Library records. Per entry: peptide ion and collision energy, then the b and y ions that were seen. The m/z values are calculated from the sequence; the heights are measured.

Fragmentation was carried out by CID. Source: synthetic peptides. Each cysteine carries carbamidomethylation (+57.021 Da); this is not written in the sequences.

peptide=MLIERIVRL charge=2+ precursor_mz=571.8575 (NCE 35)
245.1318 / 34 b2;
288.2030 / 9 y2;
328.7319 / 77 y5^2;
358.2159 / 10 b3;
378.7255 / 2 b6^2;
387.2714 / 11 y3;
393.2532 / 4 y6^2;
428.2597 / 1 b7^2;
449.7953 / 12 y7^2;
487.2585 / 10 b4;
500.3555 / 27 y4;
506.3373 / 100 y8^2;
643.3596 / 12 b5;
656.4566 / 7 y5;
756.4437 / 13 b6;
785.4992 / 4 y6;
855.5121 / 32 b7;
898.5833 / 3 y7;
1011.6132 / 4 b8

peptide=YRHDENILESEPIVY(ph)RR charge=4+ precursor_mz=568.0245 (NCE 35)
175.1190 / 1 y1;
286.6324 / 6 b4^2;
287.6285 / 1 y3^2;
320.1717 / 2 b2;
337.1627 / 2 y4^2;
351.1537 / 5 b5^2;
390.8561 / 1 b9^3;
408.1752 / 28 b6^2;
442.2311 / 32 y6^2;
447.8903 / 8 y10^3;
457.2306 / 10 b3;
462.8810 / 2 b11^3;
464.7172 / 74 b7^2;
495.2319 / 2 b12^3;
506.7524 / 2 y7^2;
521.2593 / 33 b8^2;
523.5992 / 3 y12^3;
532.9266 / 6 b13^3;
550.2684 / 47 y8^2;
572.2576 / 3 b4;
574.2497 / 3 y3;
585.7805 / 13 b9^2;
614.7897 / 24 y9^2;
629.2966 / 3 b10^2;
646.9593 / 1 b15^3;
650.6421 / 1 y15^3;
671.3318 / 100 y10^2;
673.3181 / 8 y4;
693.8179 / 12 b11^2;
701.3002 / 5 b5;
702.6758 / 1 y16^3;
727.8738 / 8 y11^2;
742.3442 / 1 b12^2;
784.8953 / 13 y12^2;
786.4022 / 3 y5;
798.8863 / 2 b13^2;
815.3431 / 12 b6;
849.4166 / 2 y13^2;
883.4550 / 2 y6;
928.4272 / 8 b7;
1041.5112 / 1 b8

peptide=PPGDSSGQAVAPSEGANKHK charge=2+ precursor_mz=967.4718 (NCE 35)
284.1717 / 9 y2;
367.1612 / 64 b4;
412.2667 / 9 y3;
454.1932 / 16 b5;
526.3096 / 11 y4;
541.2253 / 2 b6;
597.3467 / 7 y5;
598.2467 / 4 b7;
654.3682 / 49 y6;
726.3053 / 29 b8;
783.4108 / 13 y7;
784.3948 / 31 y16^2;
797.3424 / 38 b9;
825.8895 / 2 b18^2;
841.9083 / 4 y17^2;
870.4428 / 87 y8;
894.4190 / 31 b19^2;
896.4108 / 98 b10;
918.9454 / 51 y19^2;
1038.5327 / 100 y10;
1137.6011 / 24 y11;
1151.5327 / 4 b13;
1208.6382 / 22 y12;
1280.5753 / 31 b14;
1393.7183 / 9 y14;
1408.6339 / 9 b16;
1480.7502 / 9 y15;
1522.6769 / 11 b17;
1567.7823 / 40 y16;
1650.7719 / 56 b18;
1739.8307 / 4 y18

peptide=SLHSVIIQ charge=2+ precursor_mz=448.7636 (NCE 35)
147.0764 / 36 y1;
201.1234 / 2 b2;
260.1605 / 35 y2;
338.1823 / 2 b3;
348.7056 / 3 y6^2;
373.2445 / 5 y3;
375.7291 / 5 b7^2;
425.2143 / 3 b4;
524.2827 / 9 b5;
559.3450 / 2 y5;
637.3668 / 49 b6;
696.4039 / 5 y6;
750.4509 / 100 b7

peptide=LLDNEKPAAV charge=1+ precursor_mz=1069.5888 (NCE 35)
342.2024 / 8 b3;
357.2133 / 9 y4;
456.2453 / 8 b4;
485.3082 / 19 y5;
585.2878 / 84 b5;
614.3508 / 6 y6;
713.3828 / 55 b6;
728.3937 / 22 y7;
810.4356 / 8 b7;
843.4207 / 14 y8;
881.4727 / 31 b8;
952.5098 / 100 b9

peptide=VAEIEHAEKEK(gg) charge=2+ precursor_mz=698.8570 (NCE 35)
261.1557 / 28 y1;
300.1554 / 21 b3;
390.1983 / 10 y2;
413.2395 / 7 b4;
428.2196 / 17 y6^2;
440.2140 / 1 b8^2;
492.7409 / 7 y7^2;
518.2933 / 41 y3;
542.2820 / 11 b5;
549.2829 / 42 y8^2;
568.7828 / 4 b10^2;
613.8042 / 39 y9^2;
647.3359 / 47 y4;
649.3228 / 37 y10^2;
679.3409 / 39 b6;
718.3730 / 62 y5;
750.3781 / 40 b7;
855.4319 / 100 y6;
879.4207 / 38 b8;
984.4745 / 51 y7;
1007.5156 / 26 b9;
1097.5586 / 15 y8;
1136.5582 / 16 b10;
1226.6012 / 4 y9

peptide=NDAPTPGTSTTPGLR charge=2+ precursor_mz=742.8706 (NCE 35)
230.0771 / 10 b2;
288.2030 / 1 y2;
301.1143 / 28 b3;
345.2245 / 2 y3;
398.1670 / 2 b4;
442.2773 / 26 y4;
445.2405 / 2 y9^2;
493.7669 / 31 y10^2;
499.2147 / 17 b5;
543.3250 / 9 y5;
544.2908 / 5 y11^2;
592.8171 / 100 y12^2;
596.2675 / 10 b6;
628.3357 / 48 y13^2;
644.3726 / 6 y6;
653.2889 / 5 b7;
685.8492 / 9 y14^2;
731.4046 / 11 y7;
754.3366 / 2 b8;
832.4523 / 2 y8;
841.3687 / 4 b9;
889.4738 / 5 y9;
942.4163 / 6 b10;
986.5266 / 91 y10;
1043.4640 / 11 b11;
1087.5742 / 5 y11;
1184.6270 / 73 y12;
1255.6641 / 1 y13;
1310.6223 / 4 b14

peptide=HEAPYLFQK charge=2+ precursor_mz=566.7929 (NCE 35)
267.1088 / 44 b2;
268.1656 / 3 y4^2;
275.1714 / 4 y2;
338.1459 / 13 b3;
398.2236 / 2 y6^2;
422.2398 / 11 y3;
429.7109 / 1 b7^2;
535.3239 / 4 y4;
598.2620 / 6 b5;
698.3872 / 2 y5;
711.3461 / 27 b6;
795.4399 / 54 y6;
858.4145 / 19 b7;
866.4771 / 100 y7;
986.4730 / 16 b8;
995.5197 / 34 y8

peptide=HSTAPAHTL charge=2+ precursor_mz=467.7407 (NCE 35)
225.0982 / 16 b2;
233.1496 / 10 y2;
283.1401 / 11 b6^2;
326.1459 / 8 b3;
351.6695 / 49 b7^2;
355.6952 / 2 y7^2;
370.2085 / 10 y3;
397.1830 / 7 b4;
402.1934 / 100 b8^2;
441.2456 / 21 y4;
538.2984 / 11 y5;
565.2729 / 15 b6;
609.3355 / 10 y6;
702.3318 / 11 b7;
710.3832 / 20 y7;
797.4152 / 13 y8

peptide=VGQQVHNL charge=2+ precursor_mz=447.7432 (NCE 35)
132.1019 / 1 y1;
157.0972 / 8 b2;
246.1448 / 10 y2;
285.1557 / 23 b3;
369.6983 / 65 y6^2;
382.1959 / 29 b7^2;
383.2037 / 100 y3;
398.2090 / 12 y7^2;
413.2143 / 26 b4;
482.2722 / 42 y4;
512.2827 / 33 b5;
610.3307 / 49 y5;
649.3416 / 18 b6;
738.3893 / 15 y6;
763.3846 / 4 b7;
795.4108 / 37 y7

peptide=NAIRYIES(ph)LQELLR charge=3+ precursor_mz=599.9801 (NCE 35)
175.1190 / 4 y1;
186.0873 / 5 b2;
201.1472 / 3 y3^2;
228.1399 / 3 b4^2;
265.6685 / 1 y4^2;
288.2030 / 9 y2;
299.1714 / 5 b3;
329.6978 / 11 y5^2;
386.2398 / 10 y6^2;
401.2871 / 12 y3;
430.7349 / 10 b7^2;
455.2725 / 10 b4;
469.7390 / 15 y7^2;
514.2341 / 13 b8^2;
530.3297 / 38 y4;
534.2603 / 16 y8^2;
570.7761 / 17 b9^2;
590.8023 / 100 y9^2;
618.3358 / 6 b5;
634.8054 / 21 b10^2;
658.3882 / 37 y5;
672.3340 / 23 y10^2;
699.3267 / 21 b11^2;
731.4199 / 12 b6;
750.3845 / 25 y11^2;
755.8687 / 21 b12^2;
771.4723 / 20 y6;
806.9266 / 82 y12^2;
812.4108 / 16 b13^2;
842.4451 / 6 y13^2;
860.4625 / 9 b7;
938.4707 / 7 y7;
1027.4608 / 3 b8;
1067.5133 / 1 y8;
1140.5449 / 1 b9

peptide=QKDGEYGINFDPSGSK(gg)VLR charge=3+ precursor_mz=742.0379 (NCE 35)
288.2030 / 3 y2;
358.7243 / 2 y5^2;
387.2714 / 5 y3;
389.6719 / 1 b7^2;
430.7511 / 2 y7^2;
479.2774 / 100 y8^2;
536.7909 / 7 y9^2;
576.7697 / 1 b10^2;
610.3251 / 4 y10^2;
629.4093 / 4 y4;
634.2831 / 12 b11^2;
667.3466 / 17 y11^2;
682.8095 / 1 b12^2;
716.4413 / 5 y5;
721.3151 / 2 b6;
723.8886 / 6 y12^2;
726.3255 / 1 b13^2;
752.3994 / 4 y13^2;
773.4628 / 13 y6;
833.9310 / 9 y14^2;
860.4948 / 11 y7;
891.4207 / 3 b8;
898.4523 / 1 y15^2;
919.4212 / 2 b16^2;
926.9630 / 4 y16^2;
957.5476 / 59 y8;
984.4765 / 5 y17^2;
1005.4636 / 3 b9;
1025.4974 / 2 b18^2;
1048.5240 / 2 y18^2;
1072.5746 / 8 y9;
1152.5320 / 1 b10;
1219.6429 / 2 y10;
1267.5590 / 10 b11

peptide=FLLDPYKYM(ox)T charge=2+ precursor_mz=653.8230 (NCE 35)
261.1598 / 47 b2;
267.1009 / 3 y2;
374.2438 / 15 b3;
409.6913 / 16 y6^2;
430.1642 / 8 y3;
439.2445 / 2 b7^2;
489.2708 / 73 b4;
520.7762 / 4 b8^2;
523.7468 / 7 y8^2;
558.2592 / 3 y4;
580.2888 / 4 y9^2;
586.3235 / 3 b5;
594.2939 / 75 b9^2;
721.3225 / 4 y5;
749.3868 / 5 b6;
818.3753 / 100 y6;
877.4818 / 11 b7;
933.4022 / 42 y7;
1040.5452 / 14 b8;
1046.4863 / 33 y8;
1187.5806 / 4 b9

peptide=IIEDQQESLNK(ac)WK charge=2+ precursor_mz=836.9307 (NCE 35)
333.1921 / 34 y2;
356.2180 / 10 b3;
471.2449 / 12 b4;
503.2976 / 36 y3;
537.7825 / 1 y8^2;
599.3035 / 16 b5;
601.8118 / 4 y9^2;
617.3406 / 96 y4;
659.3253 / 3 y10^2;
670.8383 / 5 b11^2;
723.8466 / 45 y11^2;
727.3621 / 27 b6;
730.4246 / 31 y5;
763.8779 / 5 b12^2;
780.3887 / 13 y12^2;
817.4567 / 100 y6;
856.4047 / 27 b7;
943.4367 / 15 b8;
946.4993 / 72 y7;
1056.5208 / 35 b9;
1074.5579 / 47 y8;
1170.5637 / 19 b10;
1202.6165 / 23 y9;
1317.6433 / 47 y10;
1340.6692 / 48 b11;
1446.6859 / 32 y11;
1526.7485 / 30 b12